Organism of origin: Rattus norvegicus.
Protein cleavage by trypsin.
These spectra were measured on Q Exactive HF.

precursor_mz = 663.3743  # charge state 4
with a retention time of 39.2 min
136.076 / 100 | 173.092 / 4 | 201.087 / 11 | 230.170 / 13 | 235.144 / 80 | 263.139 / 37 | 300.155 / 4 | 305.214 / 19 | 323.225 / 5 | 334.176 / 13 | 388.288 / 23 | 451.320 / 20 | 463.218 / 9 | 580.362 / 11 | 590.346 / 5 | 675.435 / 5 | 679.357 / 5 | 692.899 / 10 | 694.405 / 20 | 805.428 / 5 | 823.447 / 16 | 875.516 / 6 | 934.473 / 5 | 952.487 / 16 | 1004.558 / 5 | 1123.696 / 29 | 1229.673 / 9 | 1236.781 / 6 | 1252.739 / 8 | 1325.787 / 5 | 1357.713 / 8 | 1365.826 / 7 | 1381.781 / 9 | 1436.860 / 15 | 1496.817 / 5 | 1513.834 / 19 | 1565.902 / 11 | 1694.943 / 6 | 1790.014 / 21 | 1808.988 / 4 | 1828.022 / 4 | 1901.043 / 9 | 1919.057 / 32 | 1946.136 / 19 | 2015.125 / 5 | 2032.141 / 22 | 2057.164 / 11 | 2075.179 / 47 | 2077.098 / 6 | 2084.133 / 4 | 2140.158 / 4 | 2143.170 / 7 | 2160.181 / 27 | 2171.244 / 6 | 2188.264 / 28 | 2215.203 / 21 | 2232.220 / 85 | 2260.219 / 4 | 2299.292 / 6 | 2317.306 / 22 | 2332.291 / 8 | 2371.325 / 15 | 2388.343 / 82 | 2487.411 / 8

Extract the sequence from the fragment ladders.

The precursor is at m/z 663.3743, its charge is 4+, and its neutral mass is 2649.468 Da.

In the y series, reading runs from the C-terminus and begins at water plus a proton (19.018):
y1 451.320: +432.302 = K(+304.21)
y2 580.362: +129.042 = E
y3 694.405: +114.043 = N
y4 823.447: +129.042 = E
y5 952.487: +129.040 = E
y7 1513.834: +561.347 = a mass that would fit E + K(+304.21)
y8 1946.136: +432.302 = K(+304.21)
y9 2075.179: +129.043 = E
y10 2188.264: +113.085 = L/I
y11 2317.306: +129.042 = E
y12 2388.343: +71.037 = A
y13 2487.411: +99.068 = V
Step from the last y ion to MH+: 163.06 = Y

b series, N-terminal residue first, counted from a proton (1.007):
b2 263.139: +262.132 = a mass that would fit V + Y
b3 334.176: +71.037 = A
b4 463.218: +129.042 = E
b 1828.022: +1364.804 = a gap of unknown composition

So far the sequence reads YVAELEK(tmtpro)(561.347 Da)EENEK(tmtpro), with masses in place of the unread parts. Each L may be isoleucine.

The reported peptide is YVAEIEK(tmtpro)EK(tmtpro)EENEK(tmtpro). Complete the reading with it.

Gap 561.347 -> EK(tmtpro) (561.345)
The peptide's calculated mass is 2649.468 Da.

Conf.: 99%
Identified fragments:
136.076	imm Y
173.092	internal-AE-CO
201.087	internal-AE
235.144	a2
263.139	b2
300.155	internal-VAE
305.214	whole tag
334.176	b3
451.320	y1
463.218	b4
580.362	y2
675.435	internal-IEK(tmtpro)
692.899	y6^2+
694.405	y3
823.447	y4
934.473	y5-H2O
952.487	y5
1123.696	internal-EK(tmtpro)EK(tmtpro)
1496.817	y7-NH3
1513.834	y7
1828.022	b10
1946.136	y8
2057.164	y9-H2O
2075.179	y9
2171.244	y10-NH3
2188.264	y10
2299.292	y11-H2O
2317.306	y11
2371.325	y12-NH3
2388.343	y12
2487.411	y13